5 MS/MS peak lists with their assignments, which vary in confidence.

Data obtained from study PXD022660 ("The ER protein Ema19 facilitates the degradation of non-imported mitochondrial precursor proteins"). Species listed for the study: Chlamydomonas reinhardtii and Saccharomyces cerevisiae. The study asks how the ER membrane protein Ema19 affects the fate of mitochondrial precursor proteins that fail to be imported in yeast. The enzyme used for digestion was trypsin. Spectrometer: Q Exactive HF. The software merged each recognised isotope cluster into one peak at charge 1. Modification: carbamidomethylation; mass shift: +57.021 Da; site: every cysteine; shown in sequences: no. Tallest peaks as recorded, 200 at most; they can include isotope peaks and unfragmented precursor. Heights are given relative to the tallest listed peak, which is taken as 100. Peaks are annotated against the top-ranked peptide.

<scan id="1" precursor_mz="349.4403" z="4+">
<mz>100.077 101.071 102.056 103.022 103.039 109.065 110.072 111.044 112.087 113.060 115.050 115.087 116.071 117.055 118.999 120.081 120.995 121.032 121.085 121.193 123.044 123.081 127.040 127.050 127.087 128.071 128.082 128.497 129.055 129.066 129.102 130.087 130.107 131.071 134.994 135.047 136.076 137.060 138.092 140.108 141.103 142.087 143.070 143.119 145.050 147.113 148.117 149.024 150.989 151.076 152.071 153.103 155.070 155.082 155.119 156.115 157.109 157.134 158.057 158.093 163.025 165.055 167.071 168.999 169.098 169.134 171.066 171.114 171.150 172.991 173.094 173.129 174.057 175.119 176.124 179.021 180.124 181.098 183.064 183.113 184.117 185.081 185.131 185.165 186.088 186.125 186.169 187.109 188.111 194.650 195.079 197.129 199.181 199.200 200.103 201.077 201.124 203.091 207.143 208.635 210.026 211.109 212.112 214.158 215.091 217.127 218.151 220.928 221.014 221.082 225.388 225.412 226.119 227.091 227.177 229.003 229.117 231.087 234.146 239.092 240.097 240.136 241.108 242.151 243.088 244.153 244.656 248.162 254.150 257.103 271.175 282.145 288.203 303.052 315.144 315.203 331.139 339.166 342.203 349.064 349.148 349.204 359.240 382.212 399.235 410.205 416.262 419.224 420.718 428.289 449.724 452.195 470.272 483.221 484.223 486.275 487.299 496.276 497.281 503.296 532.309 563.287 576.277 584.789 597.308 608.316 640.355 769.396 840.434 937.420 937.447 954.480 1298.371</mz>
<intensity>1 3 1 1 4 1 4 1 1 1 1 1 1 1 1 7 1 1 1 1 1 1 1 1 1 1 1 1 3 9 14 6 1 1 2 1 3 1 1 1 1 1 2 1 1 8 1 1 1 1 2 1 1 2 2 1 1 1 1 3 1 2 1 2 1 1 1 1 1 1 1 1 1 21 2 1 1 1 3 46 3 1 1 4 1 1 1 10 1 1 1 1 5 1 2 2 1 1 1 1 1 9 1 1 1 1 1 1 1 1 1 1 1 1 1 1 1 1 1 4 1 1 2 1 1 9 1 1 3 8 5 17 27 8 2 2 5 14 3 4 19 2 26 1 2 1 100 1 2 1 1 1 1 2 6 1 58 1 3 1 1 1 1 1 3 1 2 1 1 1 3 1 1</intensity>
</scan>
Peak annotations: 147.113 is y1; 503.296 is y4; 640.355 is y5; 769.396 is y6; 840.434 is y7; 420.718 is y7++; 954.480 is y8; 584.789 is y10++; 227.177 is b2; 342.203 is b3; 129.102 is y1-H2O; 130.087 is y1-NH3; 937.447 is y8-NH3; 576.277 is y10-NH3++; 199.181 is a2; 102.056 is E immonium; 110.072 is H immonium; 130.107 is y1-H2O 13C; 148.117 is y1 13C
Best candidate: IIDVNAEHNNKK [0.90]
Molecular formula: C59H99N19O20 | Taxon: Saccharomyces cerevisiae | Order not fixed by the main ion series: N9-K11

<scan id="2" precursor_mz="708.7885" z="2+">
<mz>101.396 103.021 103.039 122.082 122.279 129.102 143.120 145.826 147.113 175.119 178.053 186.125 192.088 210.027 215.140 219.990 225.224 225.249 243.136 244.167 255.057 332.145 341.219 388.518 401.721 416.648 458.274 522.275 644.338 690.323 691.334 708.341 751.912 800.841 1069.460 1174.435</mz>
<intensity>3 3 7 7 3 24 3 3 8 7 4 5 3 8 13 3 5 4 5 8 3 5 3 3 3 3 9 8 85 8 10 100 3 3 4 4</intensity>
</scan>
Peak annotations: 147.113 is y1; 244.167 is y2; 186.125 is b2; 129.102 is y1-H2O
Best candidate: GKCDNCGM(+15.99)FSPK [0.65]

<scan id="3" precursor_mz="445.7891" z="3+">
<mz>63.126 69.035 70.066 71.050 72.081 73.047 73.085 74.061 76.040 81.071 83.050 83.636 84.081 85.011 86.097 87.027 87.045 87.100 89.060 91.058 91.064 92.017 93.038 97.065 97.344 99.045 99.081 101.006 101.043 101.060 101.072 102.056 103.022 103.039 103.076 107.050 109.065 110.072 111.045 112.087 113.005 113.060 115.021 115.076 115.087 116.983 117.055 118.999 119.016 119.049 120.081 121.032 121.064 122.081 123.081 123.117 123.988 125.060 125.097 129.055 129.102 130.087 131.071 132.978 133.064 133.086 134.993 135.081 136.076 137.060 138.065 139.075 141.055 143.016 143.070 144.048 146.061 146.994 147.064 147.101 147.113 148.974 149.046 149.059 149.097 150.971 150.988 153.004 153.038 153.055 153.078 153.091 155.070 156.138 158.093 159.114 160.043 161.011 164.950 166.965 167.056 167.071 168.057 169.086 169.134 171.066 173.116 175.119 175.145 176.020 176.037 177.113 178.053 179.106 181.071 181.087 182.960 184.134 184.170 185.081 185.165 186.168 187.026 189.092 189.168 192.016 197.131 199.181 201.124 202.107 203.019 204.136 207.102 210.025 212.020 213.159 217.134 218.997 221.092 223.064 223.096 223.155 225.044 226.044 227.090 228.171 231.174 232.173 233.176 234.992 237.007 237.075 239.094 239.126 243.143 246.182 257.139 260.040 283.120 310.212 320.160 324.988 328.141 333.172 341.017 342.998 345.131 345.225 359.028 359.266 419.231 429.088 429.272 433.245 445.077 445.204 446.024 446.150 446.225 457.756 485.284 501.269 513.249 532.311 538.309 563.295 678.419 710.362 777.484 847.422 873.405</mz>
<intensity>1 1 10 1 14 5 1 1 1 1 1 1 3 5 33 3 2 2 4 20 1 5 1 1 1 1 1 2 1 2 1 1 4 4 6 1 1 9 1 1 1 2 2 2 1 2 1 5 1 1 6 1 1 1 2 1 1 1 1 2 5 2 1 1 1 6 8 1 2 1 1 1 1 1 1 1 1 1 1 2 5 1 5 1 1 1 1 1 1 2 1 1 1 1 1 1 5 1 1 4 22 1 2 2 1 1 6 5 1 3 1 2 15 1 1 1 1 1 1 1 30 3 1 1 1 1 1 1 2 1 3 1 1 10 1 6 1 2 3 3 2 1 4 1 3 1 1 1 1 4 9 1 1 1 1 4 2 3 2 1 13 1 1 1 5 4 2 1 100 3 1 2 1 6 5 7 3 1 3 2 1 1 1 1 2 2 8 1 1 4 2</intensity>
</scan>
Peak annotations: nothing assigned
Best candidate: unidentified

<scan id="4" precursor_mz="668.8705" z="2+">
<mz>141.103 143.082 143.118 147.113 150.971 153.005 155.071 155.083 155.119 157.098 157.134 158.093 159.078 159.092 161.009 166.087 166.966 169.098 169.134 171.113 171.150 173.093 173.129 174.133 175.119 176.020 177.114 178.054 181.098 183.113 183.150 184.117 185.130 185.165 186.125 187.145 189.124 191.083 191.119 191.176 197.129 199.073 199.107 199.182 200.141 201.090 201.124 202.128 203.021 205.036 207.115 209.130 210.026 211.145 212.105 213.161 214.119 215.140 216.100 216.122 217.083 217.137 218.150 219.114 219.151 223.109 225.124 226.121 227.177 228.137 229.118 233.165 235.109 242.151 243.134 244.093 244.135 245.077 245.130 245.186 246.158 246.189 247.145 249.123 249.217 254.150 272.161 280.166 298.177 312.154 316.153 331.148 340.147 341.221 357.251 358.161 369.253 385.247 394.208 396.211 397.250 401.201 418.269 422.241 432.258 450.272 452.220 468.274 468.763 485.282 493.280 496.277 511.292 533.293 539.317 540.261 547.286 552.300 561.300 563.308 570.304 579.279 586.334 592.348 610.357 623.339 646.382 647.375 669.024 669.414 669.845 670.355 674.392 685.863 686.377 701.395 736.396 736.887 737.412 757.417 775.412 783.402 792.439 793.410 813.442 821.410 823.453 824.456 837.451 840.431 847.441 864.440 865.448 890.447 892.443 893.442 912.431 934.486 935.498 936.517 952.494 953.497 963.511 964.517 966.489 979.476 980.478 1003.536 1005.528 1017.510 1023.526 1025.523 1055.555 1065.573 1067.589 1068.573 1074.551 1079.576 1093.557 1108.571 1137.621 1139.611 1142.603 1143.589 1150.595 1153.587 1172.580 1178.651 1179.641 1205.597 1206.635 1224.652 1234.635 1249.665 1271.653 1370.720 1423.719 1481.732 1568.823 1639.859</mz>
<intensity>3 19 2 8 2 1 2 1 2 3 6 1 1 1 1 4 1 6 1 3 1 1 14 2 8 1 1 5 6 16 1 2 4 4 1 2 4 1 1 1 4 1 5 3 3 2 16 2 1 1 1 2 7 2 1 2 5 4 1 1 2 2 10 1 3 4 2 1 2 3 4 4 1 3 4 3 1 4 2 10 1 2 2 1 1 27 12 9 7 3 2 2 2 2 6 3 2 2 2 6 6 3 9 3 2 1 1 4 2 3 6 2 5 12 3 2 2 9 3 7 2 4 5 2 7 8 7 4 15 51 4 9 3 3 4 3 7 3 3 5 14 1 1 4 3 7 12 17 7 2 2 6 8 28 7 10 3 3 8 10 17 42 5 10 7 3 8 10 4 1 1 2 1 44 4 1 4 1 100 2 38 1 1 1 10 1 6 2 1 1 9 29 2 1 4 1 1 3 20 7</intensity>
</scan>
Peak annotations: nothing assigned
Best candidate: unassigned

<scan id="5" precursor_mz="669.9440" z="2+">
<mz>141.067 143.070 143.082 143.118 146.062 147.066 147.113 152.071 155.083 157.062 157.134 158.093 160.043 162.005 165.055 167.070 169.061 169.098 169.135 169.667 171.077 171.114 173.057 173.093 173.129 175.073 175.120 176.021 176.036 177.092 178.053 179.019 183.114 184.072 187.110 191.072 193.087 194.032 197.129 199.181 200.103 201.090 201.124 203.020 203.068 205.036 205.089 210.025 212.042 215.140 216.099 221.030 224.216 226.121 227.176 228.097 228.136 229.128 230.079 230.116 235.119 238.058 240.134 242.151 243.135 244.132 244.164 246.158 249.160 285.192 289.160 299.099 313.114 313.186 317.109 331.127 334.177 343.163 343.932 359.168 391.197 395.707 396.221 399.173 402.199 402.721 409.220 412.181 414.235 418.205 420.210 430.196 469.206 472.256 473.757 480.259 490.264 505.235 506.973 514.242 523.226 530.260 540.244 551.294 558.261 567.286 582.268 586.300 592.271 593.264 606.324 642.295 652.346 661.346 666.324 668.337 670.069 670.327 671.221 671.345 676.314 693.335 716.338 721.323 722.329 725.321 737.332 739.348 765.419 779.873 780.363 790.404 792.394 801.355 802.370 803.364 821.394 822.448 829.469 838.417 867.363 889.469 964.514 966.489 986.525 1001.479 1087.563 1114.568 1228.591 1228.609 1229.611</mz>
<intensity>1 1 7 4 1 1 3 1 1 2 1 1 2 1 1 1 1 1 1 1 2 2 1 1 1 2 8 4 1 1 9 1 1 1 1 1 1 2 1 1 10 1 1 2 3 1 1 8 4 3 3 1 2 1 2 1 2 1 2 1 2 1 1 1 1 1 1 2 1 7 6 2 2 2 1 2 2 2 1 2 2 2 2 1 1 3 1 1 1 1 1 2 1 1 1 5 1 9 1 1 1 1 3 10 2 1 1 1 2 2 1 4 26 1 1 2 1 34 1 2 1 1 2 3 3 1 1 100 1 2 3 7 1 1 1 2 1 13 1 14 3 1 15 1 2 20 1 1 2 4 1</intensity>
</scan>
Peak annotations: nothing assigned
Best candidate: unassigned